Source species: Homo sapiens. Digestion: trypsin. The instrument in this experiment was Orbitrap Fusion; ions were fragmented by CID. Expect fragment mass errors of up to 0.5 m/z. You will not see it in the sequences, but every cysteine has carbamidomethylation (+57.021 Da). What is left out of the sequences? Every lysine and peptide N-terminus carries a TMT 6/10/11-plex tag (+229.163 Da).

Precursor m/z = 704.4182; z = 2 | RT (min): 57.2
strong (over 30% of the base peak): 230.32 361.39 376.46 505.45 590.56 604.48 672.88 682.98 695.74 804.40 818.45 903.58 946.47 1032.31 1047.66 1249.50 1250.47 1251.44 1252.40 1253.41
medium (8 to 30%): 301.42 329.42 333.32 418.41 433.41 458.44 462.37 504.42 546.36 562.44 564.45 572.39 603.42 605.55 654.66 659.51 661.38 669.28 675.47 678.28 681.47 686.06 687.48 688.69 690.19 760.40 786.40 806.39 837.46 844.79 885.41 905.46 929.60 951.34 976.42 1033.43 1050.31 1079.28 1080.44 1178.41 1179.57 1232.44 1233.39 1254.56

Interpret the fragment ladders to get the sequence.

In neutral form, the 2+ precursor at m/z 704.4182 has a mass of 1406.822 Da.

y series read C-terminus first; origin at water plus a proton (19.018):
y1 376.46: +357.44 = K(+229.16)
y2 505.45: +128.99 = E
y3 604.48: +99.03 = V
y5 818.45: +213.97 = possibly D + V, or L/I + T
y6 946.47: +128.02 = Q
y7 1047.66: +101.19 = T
Subtract the last y ion from the whole peptide (MH+): 360.17 = M with the terminal +229.16

Series: b; read from: N-terminus; start: a proton (1.007):
b1 361.39: +360.38 = M with the terminal +229.16
b2 462.37: +100.98 = T
b3 590.56: +128.19 = Q
b5 804.40: +213.84 = possibly D + V, or L/I + T
b6 903.58: +99.18 = V
Difference between MH+ less water and the last b ion: 486.24 = possibly E + K(+229.16)

These singly charged ions give only part of the sequence: MTQ[213.84 Da]VEK.

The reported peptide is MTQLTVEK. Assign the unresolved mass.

The gap of 213.84 is LT, calculated 214.132.
Its calculated mass is 1406.821 Da, and the precursor gives 1406.822.

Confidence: 99%
Fragment matches: a1 (333.32); b1 (361.39); y1 (376.46); b2 (462.37); y2 (505.45); a3 (562.44); b3-H2O (572.39); b3 (590.56); y3 (604.48); y3 isotope (605.55); y4-H2O (687.48); parent-H2O++ (695.74); b5-H2O (786.40); b5 (804.40); y5 (818.45); b6 (903.58); y6-NH3 (929.60); y6 (946.47); y7 (1047.66)